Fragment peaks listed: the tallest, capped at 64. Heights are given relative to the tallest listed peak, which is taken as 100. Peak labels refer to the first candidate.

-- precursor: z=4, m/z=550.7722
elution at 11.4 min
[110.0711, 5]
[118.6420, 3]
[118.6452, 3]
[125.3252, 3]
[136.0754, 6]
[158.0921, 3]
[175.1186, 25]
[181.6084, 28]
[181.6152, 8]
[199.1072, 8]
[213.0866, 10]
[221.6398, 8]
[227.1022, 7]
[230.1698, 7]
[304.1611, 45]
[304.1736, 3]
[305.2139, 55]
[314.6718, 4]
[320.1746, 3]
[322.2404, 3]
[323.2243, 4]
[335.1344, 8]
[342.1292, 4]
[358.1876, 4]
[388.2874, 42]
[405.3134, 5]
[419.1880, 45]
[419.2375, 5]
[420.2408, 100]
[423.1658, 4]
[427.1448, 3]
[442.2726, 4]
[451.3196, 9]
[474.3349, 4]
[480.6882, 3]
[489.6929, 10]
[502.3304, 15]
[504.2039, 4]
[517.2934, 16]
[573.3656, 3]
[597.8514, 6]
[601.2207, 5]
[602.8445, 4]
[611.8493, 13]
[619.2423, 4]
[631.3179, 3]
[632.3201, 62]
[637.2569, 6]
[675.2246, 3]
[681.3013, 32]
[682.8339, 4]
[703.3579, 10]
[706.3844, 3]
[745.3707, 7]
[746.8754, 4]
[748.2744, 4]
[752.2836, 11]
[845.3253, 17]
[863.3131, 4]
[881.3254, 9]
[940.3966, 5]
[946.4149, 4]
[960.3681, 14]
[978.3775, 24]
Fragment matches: y_1 175.1186; y_2 304.1611; y_3 419.1880; y_4 637.2569; y_5 752.2836; y_6 881.3254; y_7 978.3775; y_7^2+ 489.6929; b_1 420.2408; b_2 517.2934; b_3 632.3201; b_4 703.3579; b_6^2+ 611.8493; y_1-17 158.0921; y_4-18 619.2423; y_6-18 863.3131; y_7-18 960.3681; y_7-18^2+ 480.6882; b_6-18^2+ 602.8445; internal-PE-28 199.1072; internal-PD 213.0866; internal-PE 227.1022; internal-PED 342.1292; internal-PEDW[+31.9898]D 675.2246; whole tag 305.2139
Putative peptide: [+304.2071]-DPDASK[+304.2071]PEDW[+31.9898]DER (0.90)
Modified residues: a TMTpro tag on the N-terminus, a TMTpro tag on K6 and dioxidation on W10
Precursor mass error: +0.9 ppm
Matched intensity: 63%
Cleavages seen: 11 of 12
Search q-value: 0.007
Protein match: Calreticulin (CALR, P27797)
Location: 210-222
Species: Homo sapiens
Measured neutral mass: 2199.060 Da
Order not shown by the fragments: S5-K6

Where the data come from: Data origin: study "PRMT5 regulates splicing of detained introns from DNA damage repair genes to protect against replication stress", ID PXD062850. Sample from Homo sapiens. Experimental condition: material: Merkel cell carcinoma cells. Protease used: trypsin. The mass spectrometer used was Orbitrap Eclipse, with HCD as the fragmentation method.